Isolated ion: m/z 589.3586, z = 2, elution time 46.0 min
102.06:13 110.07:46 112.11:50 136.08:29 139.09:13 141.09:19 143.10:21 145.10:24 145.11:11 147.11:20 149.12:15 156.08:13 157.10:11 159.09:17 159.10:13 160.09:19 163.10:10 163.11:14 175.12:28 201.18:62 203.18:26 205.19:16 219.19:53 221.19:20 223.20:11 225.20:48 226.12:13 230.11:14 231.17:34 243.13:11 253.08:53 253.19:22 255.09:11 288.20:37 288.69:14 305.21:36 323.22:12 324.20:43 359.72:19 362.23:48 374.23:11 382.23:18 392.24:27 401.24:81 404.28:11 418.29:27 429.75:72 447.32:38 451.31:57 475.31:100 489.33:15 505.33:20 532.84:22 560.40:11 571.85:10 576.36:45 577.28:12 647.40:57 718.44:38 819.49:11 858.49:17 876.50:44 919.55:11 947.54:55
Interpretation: [iTRAQ8plex]-SIAAATGALV [0.99]
Mods: an iTRAQ 8-plex tag on the N-terminus
Molecular formula: C45[13C]7H92N13[15N]O16
Precursor error: +0.5 ppm
Share of listed intensity explained: 20%
Bond coverage: 8 of 9
Protein match: I/LWEQ domain-containing protein (C7M84_017129, A0A423SL96)
Peptide ends: one end was not made by the enzyme
Order not fixed by the main ion series: L9-V10
Fragment ions:
231.17: y2
392.24: b1
505.33: b2
576.36: b3
647.40: b4
718.44: b5
819.49: b6
858.49: b7-18
876.50: b7
919.55: a8
947.54: b8

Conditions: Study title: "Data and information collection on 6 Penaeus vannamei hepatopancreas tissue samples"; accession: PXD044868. Sample: Penaeus vannamei. The sample: material: hepatopancreas; treatment: white spot syndrome virus infection; time: 12 h post infection. The peptides come from proteins digested with trypsin. The mass spectrometer used for acquisition was Q Exactive HF.